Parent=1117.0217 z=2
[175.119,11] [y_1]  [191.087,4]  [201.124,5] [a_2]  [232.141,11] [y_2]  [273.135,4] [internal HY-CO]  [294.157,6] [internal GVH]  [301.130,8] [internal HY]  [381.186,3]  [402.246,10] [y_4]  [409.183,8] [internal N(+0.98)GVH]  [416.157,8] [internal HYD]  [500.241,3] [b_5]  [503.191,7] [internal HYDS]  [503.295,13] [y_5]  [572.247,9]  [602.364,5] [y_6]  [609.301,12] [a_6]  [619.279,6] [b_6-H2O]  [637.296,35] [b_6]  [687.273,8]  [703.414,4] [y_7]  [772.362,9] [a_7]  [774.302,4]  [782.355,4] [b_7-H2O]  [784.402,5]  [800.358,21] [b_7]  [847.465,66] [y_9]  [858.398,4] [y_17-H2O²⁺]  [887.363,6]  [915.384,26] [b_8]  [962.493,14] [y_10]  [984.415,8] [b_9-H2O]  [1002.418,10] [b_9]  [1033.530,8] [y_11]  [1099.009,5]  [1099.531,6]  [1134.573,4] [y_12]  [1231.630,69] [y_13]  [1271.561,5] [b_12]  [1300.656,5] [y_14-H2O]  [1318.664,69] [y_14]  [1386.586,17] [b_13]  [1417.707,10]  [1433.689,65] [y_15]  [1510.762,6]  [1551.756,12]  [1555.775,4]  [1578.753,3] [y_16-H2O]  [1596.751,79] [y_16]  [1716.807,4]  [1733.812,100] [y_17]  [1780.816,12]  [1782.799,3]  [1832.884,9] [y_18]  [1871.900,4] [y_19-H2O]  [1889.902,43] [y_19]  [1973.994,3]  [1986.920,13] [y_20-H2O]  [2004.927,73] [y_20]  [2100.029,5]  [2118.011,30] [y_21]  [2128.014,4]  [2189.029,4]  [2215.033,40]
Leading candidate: DIN(+0.98)GVHYDSPTADGSTVTGIGR
Match probability: 98%
PTMs: deamidation on N3
Formula: C93H145N27O37
Error: -0.3 ppm
Explained intensity: 86%
Taxon: Streptomyces rimosus
Observed mass: 2232.029 Da
Order not shown by the fragments: G14-S15, G19-I20

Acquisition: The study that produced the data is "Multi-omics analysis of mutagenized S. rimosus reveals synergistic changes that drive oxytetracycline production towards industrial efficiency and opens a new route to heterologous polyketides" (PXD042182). Species sampled: Streptomyces rimosus subsp. rimosus. The sample: material: cells. Protein digestion was performed with trypsin. The spectra were recorded on Q Exactive HF. The peak lists were processed by MaxQuant, which moves fragments of known charge to their 1+ m/z.